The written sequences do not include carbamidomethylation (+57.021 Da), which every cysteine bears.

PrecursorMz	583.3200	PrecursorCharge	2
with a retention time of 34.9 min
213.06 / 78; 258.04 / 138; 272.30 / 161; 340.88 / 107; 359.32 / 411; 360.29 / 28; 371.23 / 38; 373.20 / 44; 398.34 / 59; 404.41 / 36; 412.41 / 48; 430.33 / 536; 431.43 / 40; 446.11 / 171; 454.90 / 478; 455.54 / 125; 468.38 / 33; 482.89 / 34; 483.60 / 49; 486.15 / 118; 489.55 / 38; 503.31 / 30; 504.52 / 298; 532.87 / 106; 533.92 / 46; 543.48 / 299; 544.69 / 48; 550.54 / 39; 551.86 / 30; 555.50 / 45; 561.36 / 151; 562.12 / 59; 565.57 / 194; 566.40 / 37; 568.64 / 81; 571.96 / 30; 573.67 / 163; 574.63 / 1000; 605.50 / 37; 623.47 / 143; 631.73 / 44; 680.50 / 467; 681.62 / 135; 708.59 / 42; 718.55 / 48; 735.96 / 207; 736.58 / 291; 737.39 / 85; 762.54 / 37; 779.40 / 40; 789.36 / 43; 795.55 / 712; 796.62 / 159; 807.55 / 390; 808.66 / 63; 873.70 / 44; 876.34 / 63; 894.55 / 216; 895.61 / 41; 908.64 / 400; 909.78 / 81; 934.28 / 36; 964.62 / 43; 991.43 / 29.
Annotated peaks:
272.30	y2
359.32	y3
430.33	y4
543.48	y5
680.50	y6
340.88	y6++
795.55	y7
398.34	y7++
908.64	y8
454.90	y8++
504.52	y9++
532.87	y10++
371.23	b4
623.47	b6
736.58	b7
807.55	b8
894.55	b9
412.41	y4-H2O
468.38	b5-H2O
605.50	b6-H2O
718.55	b7-H2O
574.63	p-H2O++
360.29	y3 13C
431.43	y4 13C
681.62	y6 13C
737.39	b7 13C
796.62	y7 13C
808.66	b8 13C
895.61	b9 13C
909.78	y8 13C
Putative IDs: {"TGVIDHLASPR": 0.99}
Modified residues: none
Molecular formula: C50H84N16O16
Calculated monoisotopic mass: 1164.6251 Da
Mass error: +0.3 ppm
Cleavages seen: 9 of 10
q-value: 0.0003
Protein match: Uncharacterized protein (Tb10.61.3130, Q388M0)
Species: Trypanosoma brucei
Order not fixed by the main ion series: P10-R11

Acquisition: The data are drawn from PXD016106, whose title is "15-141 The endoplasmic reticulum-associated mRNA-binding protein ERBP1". The sample was prepared from Trypanosoma brucei. Enzymatic digestion was performed using trypsin. Instrument: LTQ Orbitrap; fragmentation: CID. The fragment scans are low resolution (about ±0.5 m/z).